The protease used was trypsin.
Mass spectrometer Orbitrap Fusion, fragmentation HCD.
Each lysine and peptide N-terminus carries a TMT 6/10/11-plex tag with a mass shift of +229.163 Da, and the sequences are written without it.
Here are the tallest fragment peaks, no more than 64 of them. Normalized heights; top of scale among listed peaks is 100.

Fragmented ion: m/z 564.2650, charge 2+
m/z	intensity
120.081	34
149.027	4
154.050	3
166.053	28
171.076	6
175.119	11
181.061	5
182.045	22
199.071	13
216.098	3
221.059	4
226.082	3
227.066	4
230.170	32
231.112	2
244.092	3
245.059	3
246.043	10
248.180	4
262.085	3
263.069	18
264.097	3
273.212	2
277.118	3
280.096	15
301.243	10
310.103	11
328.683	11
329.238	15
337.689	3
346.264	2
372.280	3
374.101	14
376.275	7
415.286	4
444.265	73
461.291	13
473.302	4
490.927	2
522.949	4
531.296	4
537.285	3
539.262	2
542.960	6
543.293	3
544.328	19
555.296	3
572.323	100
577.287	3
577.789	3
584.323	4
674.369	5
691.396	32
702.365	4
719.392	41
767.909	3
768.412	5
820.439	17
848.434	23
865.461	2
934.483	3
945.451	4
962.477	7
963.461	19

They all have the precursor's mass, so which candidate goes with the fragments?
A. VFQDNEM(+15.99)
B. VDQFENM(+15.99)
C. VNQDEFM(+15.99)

B, namely VDQFENM(+15.99). How many b and y ions match? 4 for A, 8 for B and 3 for C.

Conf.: 99%
Peak assignments: imm F 120.081; y1 166.053; y2-CH4SO 216.098; whole tag 230.170; internal-DQ 244.092; y2-H2O 262.085; y2-NH3 263.069; internal-FE 277.118; y2 280.096; a1 301.243; b1 329.238; b2 444.265; a3 544.328; b3-NH3 555.296; b3 572.323; a4 691.396; b4-NH3 702.365; b4 719.392; a5 820.439; b5 848.434; a6 934.483; b6-NH3 945.451; b6 962.477